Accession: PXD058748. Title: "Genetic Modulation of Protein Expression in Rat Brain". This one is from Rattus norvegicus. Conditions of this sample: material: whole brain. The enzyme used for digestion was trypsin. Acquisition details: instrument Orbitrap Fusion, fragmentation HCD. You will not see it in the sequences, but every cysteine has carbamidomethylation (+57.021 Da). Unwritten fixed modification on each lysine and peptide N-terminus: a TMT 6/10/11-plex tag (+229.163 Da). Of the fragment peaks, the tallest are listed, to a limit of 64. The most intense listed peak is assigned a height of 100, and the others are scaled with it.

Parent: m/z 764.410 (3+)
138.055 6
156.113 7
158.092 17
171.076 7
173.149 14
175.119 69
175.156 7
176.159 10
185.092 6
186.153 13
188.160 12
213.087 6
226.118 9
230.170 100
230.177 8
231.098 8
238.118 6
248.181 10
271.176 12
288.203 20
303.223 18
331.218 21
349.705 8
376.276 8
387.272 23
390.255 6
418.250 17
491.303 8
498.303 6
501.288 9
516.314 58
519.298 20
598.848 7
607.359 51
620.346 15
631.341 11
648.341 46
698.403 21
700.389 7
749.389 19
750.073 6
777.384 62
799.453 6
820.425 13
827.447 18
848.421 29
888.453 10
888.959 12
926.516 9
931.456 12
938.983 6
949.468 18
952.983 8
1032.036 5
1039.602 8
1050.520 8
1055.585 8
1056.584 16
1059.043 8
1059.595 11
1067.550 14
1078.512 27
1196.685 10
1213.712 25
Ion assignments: y1 +R 175.119; y2 +L 288.203; y3 +V 387.272; y4 +E 516.314; y5 +D 631.341; y8 +PQK 1213.712; y8++ 607.359; b1 +T 331.218; b2 +S 418.250; b3 +T 519.298; b4 +E 648.341; b5 +E 777.384; b6 +A 848.421; b7 +T 949.468; b8 +E 1078.512; b12++ 888.453; b13++ +E 952.983; y1-NH3 158.092; y2-NH3 271.176; y4-H2O 498.303; y8-NH3 1196.685; y8-NH3++ 598.848; b3-H2O 501.288; b7-H2O 931.456; a1 303.223; a2 390.255; a3 491.303; a4 620.346; a5 749.389; a6 820.425; a8 1050.520; int(TE-H2O) 213.087; int(PQ) 226.118; int(TE) 231.098; int(PQKD) 698.403; int(PQKDE) 827.447; int(PQKDEV) 926.516; whole tag 230.170; b12++ 13C 888.959
Proposed peptide: TSTEEATEPQKDEVLR [0.99]
PTMs: only the fixed ones
Elemental formula: C91[13C]8H165N23[15N]2O36
Monoisotopic mass: 2290.2058 Da
Share of listed intensity explained: 80%
Backbone bonds with an ion: 13 of 15